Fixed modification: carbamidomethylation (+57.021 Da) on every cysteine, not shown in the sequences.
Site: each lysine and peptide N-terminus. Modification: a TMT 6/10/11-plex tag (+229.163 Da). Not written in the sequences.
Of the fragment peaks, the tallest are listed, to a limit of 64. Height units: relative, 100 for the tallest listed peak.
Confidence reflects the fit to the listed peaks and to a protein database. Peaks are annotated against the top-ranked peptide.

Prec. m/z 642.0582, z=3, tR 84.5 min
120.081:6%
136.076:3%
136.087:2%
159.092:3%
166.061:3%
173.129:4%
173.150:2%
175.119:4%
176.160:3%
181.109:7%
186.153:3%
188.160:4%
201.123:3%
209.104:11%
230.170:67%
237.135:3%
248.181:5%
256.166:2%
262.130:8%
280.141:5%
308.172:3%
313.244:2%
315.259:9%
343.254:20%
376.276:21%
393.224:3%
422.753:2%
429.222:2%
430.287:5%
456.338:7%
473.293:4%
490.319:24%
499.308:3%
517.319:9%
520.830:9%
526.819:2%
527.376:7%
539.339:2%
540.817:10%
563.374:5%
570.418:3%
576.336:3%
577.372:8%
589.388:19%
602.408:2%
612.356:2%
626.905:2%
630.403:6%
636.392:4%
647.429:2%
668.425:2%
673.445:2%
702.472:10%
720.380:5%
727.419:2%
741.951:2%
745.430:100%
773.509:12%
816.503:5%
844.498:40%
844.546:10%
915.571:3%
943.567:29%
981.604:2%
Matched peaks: y1 at 376.28, y2 at 490.32, y3 at 589.39, y4 at 702.47, y5 at 773.51, y6 at 844.55, y7 at 981.60, b1 at 343.25, b2 at 430.29, b3 at 517.32, b4 at 630.40, b5 at 745.43, b6 at 844.50, b7 at 943.57, b8++ at 540.82, b9++ at 576.34, y2-NH3 at 473.29, b3-H2O at 499.31, b5-H2O at 727.42, a1 at 315.26, a4 at 602.41, a6 at 816.50, a7 at 915.57, internal-SL-CO at 173.13, internal-HA-CO at 181.11, internal-SL at 201.12, internal-HA at 209.10, internal-VH at 237.14, internal-AAL at 256.17, internal-HAA at 280.14, internal-VHA at 308.17, internal-HAAL at 393.22, cleaved tag at 230.17
Interpretation: LSSLDVVHAALVNK
Confidence: firm, 99%
Modifications: only the fixed ones
Molecular formula: C81[13C]8H152N20[15N]2O24
Monoisotopic mass: 1923.1559 Da
Error: -1.6 ppm
Bond coverage: 13 of 13
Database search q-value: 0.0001
Taxon: Mus musculus
Precursor neutral mass: 1923.153 Da
Residues the ladder does not order: none

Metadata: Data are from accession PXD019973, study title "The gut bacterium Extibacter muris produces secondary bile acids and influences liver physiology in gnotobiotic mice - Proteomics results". Taxon: Mus musculus. The peptides result from digestion with trypsin. Spectra from Q Exactive HF.